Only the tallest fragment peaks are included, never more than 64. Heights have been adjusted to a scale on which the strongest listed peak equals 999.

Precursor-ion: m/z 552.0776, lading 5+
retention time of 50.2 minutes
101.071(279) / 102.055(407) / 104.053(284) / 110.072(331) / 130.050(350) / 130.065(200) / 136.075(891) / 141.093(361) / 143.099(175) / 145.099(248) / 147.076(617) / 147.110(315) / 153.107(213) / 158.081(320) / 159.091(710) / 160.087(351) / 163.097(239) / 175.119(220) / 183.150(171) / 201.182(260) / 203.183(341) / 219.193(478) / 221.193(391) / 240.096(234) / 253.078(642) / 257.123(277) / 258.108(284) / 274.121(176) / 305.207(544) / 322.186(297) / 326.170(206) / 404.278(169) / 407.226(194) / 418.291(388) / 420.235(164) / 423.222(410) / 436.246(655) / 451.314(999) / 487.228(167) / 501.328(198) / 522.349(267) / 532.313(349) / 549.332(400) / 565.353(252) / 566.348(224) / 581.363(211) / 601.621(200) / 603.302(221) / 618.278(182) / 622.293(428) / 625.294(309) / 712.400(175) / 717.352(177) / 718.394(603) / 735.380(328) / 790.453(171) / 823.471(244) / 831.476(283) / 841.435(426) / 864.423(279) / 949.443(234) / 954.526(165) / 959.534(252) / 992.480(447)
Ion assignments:
* 451.314 = y(1)
* 565.353 = y(2)
* 625.294 = y(8)(2+)
* 601.621 = y(13)(3+)
* 436.246 = b(1)
* 549.332 = b(2)
* 712.400 = b(3)
* 841.435 = b(4)
* 954.526 = b(5)
* 407.226 = y(4)-NH3(2+)
* 949.443 = y(14)-H2O(2+)
* 326.170 = internal PLD
* 423.222 = internal PPLD
* 101.071 = immonium Q
* 102.055 = immonium E
* 104.053 = immonium M
* 110.072 = immonium H
* 136.075 = immonium Y
* 305.207 = cleaved tag
Possible peptides:
1) (itraq8)-MLYELPPLDMGSC(cam)DQHNK(itraq8), probability 0.90
Modifications: an iTRAQ 8-plex tag on the N-terminus, carbamidomethylation on C13 and an iTRAQ 8-plex tag on K18
Chemical formula: C105[13C]14H190N30[15N]2O36S3
Monoisotopic mass: 2755.3593 Da
Intensity explained: 35%
Backbone bonds with an ion: 8 of 17
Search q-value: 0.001
Protein: Uncharacterized protein (C7M84_022160, A0A3R7PF32)
Residues: 57-74
Species: Penaeus vannamei
Precursor neutral mass: 2755.352 Da
Stretches of unproven order: P6-M10, G11-H16

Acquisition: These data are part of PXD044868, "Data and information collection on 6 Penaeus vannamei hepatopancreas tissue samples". The sample was obtained from Penaeus vannamei. Recorded for this sample: material: hepatopancreas; treatment: white spot syndrome virus infection; time: 12 h post infection. Proteins were cut into peptides with trypsin. Source instrument: Q Exactive HF.